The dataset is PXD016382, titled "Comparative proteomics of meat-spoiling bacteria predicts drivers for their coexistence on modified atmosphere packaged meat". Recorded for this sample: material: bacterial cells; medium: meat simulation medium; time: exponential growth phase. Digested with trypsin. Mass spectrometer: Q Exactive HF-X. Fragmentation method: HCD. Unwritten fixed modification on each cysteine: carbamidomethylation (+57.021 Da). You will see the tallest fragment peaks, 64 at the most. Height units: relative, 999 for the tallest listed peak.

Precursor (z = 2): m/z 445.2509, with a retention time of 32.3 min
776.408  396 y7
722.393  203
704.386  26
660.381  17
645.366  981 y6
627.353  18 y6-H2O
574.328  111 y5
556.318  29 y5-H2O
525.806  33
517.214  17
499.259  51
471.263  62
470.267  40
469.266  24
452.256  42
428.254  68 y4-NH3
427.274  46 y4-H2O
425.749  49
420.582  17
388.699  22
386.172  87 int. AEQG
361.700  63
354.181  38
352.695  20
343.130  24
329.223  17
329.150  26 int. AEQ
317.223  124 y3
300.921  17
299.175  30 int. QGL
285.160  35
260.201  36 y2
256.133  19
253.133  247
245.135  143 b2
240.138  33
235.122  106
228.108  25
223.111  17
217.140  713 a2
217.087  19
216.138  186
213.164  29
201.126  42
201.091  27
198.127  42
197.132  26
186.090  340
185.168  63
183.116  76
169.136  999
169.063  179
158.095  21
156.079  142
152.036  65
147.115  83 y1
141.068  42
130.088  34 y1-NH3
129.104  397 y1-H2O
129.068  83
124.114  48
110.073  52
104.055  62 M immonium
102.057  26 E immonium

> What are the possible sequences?
1) LMAEQGLK, probability 99%

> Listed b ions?
b2.

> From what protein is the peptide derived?
Glycoside hydrolase family 1 protein (CKN69_05800, A0A2R8A347, Carnobacterium divergens), residues 70 to 77; it is shared, with other genes numbering 4.